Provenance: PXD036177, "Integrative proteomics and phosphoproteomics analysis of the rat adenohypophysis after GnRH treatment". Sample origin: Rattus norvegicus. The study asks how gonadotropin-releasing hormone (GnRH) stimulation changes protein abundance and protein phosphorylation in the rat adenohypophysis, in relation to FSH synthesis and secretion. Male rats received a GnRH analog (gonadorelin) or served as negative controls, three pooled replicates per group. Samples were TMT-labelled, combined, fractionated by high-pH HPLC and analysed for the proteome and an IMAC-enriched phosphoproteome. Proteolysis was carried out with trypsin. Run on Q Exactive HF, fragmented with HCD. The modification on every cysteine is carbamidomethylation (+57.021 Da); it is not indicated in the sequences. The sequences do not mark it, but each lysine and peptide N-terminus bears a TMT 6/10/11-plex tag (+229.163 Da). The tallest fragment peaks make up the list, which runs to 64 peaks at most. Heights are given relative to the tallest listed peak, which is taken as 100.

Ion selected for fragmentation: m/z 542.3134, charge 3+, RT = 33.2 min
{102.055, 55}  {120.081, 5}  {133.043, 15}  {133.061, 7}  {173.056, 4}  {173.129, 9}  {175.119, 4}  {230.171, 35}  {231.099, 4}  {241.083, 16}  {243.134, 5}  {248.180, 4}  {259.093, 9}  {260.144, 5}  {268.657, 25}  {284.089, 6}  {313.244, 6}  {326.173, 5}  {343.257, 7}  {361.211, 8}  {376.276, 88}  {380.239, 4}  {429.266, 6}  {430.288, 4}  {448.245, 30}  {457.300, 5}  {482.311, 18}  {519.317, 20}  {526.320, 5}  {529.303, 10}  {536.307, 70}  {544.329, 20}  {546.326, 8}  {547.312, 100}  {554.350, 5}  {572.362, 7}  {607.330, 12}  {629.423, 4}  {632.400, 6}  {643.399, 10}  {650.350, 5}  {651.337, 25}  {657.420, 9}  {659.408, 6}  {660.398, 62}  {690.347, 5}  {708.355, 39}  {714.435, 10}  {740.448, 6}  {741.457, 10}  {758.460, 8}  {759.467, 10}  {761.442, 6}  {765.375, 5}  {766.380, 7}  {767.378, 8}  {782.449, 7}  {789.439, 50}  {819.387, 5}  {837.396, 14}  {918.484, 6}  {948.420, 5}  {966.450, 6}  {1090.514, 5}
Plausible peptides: {"AIASAAEGGSVPPIR": 0.90}
Modified residues: only the fixed ones
Monoisotopic mass: 1623.9147 Da
Intensity explained: 22%
Bond coverage: 6 of 14
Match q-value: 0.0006
Species: Rattus norvegicus
Order taken from the database: A1-S4, G8-V11, P12-I14
Interpreted peaks:
{102.055, 55} [Imm-E]  {120.081, 5} [?]  {133.043, 15} [?]  {133.061, 7} [?]  {173.056, 4} [?]  {173.129, 9} [?]  {175.119, 4} [y1+]  {230.171, 35} [tag ion]  {231.099, 4} [?]  {241.083, 16} [?]  {243.134, 5} [?]  {248.180, 4} [?]  {259.093, 9} [?]  {260.144, 5} [?]  {268.657, 25} [?]  {284.089, 6} [?]  {313.244, 6} [?]  {326.173, 5} [?]  {343.257, 7} [?]  {361.211, 8} [?]  {376.276, 88} [?]  {380.239, 4} [?]  {429.266, 6} [?]  {430.288, 4} [?]  {448.245, 30} [?]  {457.300, 5} [?]  {482.311, 18} [y4+]  {519.317, 20} [?]  {526.320, 5} [?]  {529.303, 10} [?]  {536.307, 70} [precursor-H2O+++]  {544.329, 20} [?]  {546.326, 8} [?]  {547.312, 100} [?]  {554.350, 5} [b4-H2O+]  {572.362, 7} [b4+]  {607.330, 12} [?]  {629.423, 4} [?]  {632.400, 6} [?]  {643.399, 10} [b5+]  {650.350, 5} [?]  {651.337, 25} [?]  {657.420, 9} [?]  {659.408, 6} [?]  {660.398, 62} [?]  {690.347, 5} [?]  {708.355, 39} [?]  {714.435, 10} [b6+]  {740.448, 6} [?]  {741.457, 10} [?]  {758.460, 8} [?]  {759.467, 10} [?]  {761.442, 6} [?]  {765.375, 5} [?]  {766.380, 7} [?]  {767.378, 8} [?]  {782.449, 7} [y8+]  {789.439, 50} [?]  {819.387, 5} [?]  {837.396, 14} [?]  {918.484, 6} [?]  {948.420, 5} [?]  {966.450, 6} [?]  {1090.514, 5} [?]